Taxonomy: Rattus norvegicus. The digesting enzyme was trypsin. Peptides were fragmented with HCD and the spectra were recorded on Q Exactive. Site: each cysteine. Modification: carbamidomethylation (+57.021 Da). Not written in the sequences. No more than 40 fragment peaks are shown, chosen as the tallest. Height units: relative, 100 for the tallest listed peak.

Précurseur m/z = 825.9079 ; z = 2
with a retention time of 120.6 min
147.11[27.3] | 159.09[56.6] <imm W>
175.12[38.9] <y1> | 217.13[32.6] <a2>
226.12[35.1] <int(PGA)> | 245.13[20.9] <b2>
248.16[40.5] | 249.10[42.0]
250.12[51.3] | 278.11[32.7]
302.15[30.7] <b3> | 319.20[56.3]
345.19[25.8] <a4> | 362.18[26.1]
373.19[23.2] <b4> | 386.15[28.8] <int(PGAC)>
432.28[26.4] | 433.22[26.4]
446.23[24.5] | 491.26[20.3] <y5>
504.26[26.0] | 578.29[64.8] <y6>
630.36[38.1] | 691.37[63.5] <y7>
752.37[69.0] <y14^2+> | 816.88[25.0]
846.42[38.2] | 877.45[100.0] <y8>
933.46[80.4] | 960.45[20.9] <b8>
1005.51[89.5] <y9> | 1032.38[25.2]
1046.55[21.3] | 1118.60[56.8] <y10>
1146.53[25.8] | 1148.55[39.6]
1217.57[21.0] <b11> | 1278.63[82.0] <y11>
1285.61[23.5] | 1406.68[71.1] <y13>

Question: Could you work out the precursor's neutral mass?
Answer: 1649.801 Da, the result of (m/z minus 1.00728) times 2.

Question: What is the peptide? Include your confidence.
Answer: FPGACLQWLSGSTAR
Probability correct: 0.99
Probable co-eluting peptide: AKVDEFPLCGHM(ox)VSDEYEQLSSEALEAAR/4 at m/z 825.13, with 446.23 y4; 630.36 y6; 933.46 y9; 1046.55 y10